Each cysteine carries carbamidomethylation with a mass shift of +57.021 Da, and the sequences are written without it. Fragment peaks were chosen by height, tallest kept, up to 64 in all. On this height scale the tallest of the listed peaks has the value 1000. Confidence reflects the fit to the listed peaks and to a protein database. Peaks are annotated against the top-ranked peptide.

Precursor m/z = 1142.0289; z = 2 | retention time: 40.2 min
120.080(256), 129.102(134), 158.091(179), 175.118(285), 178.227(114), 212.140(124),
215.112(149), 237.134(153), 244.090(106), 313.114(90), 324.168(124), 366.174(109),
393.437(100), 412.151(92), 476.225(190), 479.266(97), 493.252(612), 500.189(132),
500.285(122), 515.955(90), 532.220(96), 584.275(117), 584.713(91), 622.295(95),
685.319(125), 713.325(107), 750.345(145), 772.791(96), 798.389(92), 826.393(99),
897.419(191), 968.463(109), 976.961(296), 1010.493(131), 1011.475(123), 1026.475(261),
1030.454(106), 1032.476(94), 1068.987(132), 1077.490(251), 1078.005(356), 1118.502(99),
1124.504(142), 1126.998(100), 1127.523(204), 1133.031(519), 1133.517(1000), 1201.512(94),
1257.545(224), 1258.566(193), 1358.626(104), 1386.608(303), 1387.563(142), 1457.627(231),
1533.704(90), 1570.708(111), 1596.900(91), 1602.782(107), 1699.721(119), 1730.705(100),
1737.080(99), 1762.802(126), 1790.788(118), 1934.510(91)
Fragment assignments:
m/z 175.118: y1 +R
m/z 493.252: y5
m/z 622.295: y6 +E
m/z 750.345: y7 +Q
m/z 897.419: y8 +F
m/z 1010.493: y9 +L
m/z 1257.545: y11 +SC
m/z 1457.627: y13 +AE
m/z 1570.708: y14 +I
m/z 976.961: y17²⁺ +PRE
m/z 1077.490: y19²⁺ +NS
m/z 244.090: b2 +EN
m/z 584.275: b5 +SPR
m/z 713.325: b6 +E
m/z 826.393: b7 +I
m/z 1026.475: b9 +AE
m/z 1386.608: b12 +SCL
m/z 1533.704: b13 +F
m/z 1790.788: b15 +QE
m/z 158.091: y1-NH3
m/z 215.112: y2-NH3
m/z 476.225: y5-NH3
m/z 968.463: y17-NH3²⁺
m/z 1011.475: y18-H2O²⁺
m/z 1068.987: y19-NH3²⁺
m/z 313.114: b3-H2O
m/z 685.319: b12-NH3²⁺
m/z 1358.626: a12
m/z 1133.031: prec-H2O²⁺
m/z 1133.517: prec-NH3²⁺
m/z 120.080: imm(F)
Proposed peptide: ENSPREIAESCLFQEGGFGR
Assignment confidence: 99%
Modified residues: only the fixed ones | Error: +2.0 ppm | Backbone bonds with an ion: 13 of 19 | Stretches of unproven order: P4-R5, A8-E9, S10-C11, G16-G19

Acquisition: Recorded for this sample: run type: standard. The peptide ions were fragmented by HCD. The peptides are synthetic standards.